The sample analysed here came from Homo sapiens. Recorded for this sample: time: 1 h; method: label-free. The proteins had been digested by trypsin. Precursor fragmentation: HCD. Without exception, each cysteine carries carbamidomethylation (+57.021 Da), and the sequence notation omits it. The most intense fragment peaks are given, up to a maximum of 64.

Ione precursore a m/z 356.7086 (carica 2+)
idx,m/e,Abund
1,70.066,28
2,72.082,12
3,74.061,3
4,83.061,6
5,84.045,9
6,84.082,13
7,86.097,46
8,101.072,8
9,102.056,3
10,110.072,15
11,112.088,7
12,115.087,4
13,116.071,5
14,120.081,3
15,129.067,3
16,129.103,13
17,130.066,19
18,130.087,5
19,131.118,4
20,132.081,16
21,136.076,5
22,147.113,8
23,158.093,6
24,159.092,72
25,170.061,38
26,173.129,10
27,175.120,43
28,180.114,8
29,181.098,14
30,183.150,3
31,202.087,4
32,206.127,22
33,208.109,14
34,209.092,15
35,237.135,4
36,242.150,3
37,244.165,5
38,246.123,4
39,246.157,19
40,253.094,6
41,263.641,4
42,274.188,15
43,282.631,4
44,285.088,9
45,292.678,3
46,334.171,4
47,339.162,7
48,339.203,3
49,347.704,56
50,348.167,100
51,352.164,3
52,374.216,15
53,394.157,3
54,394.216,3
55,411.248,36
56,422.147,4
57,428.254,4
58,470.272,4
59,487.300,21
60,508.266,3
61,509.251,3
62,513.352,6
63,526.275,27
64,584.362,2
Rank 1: AGPLQAR [fairly high]
Modified residues: none; Monoisotopic mass: 711.4028 Da; Intensity explained: 33%; Protein match: Defensin alpha 4 (DEFA4, P12838); Location: 19-25; Order taken from the database: A1-G2
Peak assignments:
70.07,immonium P
84.05,immonium Q-NH3
86.10,immonium L/I
101.07,a2
112.09,immonium R-NH3
129.07,b2
158.09,y1-NH3
175.12,y1
208.11,b3-H2O
246.16,y2
292.68,y5 2+
339.20,b4
347.70,parent-H2O 2+
374.22,y3
470.27,y4-NH3
487.30,y4